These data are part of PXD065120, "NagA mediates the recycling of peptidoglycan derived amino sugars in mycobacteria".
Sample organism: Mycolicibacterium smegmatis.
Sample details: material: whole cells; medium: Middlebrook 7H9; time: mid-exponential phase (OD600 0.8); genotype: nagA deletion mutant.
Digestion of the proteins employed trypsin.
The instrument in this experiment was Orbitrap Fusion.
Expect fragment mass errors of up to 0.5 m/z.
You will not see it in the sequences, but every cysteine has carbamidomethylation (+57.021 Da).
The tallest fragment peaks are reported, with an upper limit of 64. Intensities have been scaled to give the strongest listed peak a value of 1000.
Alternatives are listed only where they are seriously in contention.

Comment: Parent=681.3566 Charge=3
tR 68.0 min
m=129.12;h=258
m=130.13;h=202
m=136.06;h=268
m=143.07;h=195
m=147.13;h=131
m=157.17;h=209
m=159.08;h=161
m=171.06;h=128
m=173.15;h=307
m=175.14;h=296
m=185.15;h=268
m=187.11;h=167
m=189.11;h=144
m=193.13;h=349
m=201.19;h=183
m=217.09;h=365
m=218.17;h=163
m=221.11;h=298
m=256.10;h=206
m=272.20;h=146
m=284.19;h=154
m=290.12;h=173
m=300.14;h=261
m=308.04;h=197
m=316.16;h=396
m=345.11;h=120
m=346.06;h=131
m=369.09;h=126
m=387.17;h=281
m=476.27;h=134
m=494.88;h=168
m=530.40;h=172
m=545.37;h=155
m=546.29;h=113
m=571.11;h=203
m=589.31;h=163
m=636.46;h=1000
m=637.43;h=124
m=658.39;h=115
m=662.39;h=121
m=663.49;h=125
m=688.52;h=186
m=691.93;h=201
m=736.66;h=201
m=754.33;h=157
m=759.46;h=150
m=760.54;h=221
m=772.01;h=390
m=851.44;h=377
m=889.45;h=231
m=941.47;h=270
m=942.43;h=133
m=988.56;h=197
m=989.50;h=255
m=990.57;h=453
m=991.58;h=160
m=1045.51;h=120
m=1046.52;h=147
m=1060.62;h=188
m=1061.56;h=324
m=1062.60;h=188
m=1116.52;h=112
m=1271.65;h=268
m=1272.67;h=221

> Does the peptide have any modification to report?
No, there is none to report.

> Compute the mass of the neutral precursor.
2041.048 Da [(m/z − 1.00728) × 3].

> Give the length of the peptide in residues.
The peptide is 19 residues long.

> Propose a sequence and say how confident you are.
1. TDVAIAAEPDAHYVLISTR (confidence 0.99)

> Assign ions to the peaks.
136.06 imm(Y), 175.14 y1, 189.11 a2, 217.09 b2, 316.16 b3, 369.09 b4-H2O, 387.17 b4, 476.27 y4, 494.88 y8++, 530.40 y9++, 589.31 y5, 636.46 y11++, 688.52 y6, 736.66 y13++, 772.01 y14++, 851.44 y7, 988.56 y8, 1271.65 y11, 1272.67 y11 isotope

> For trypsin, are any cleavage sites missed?
None were missed.

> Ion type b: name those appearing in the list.
b2, b3 and b4.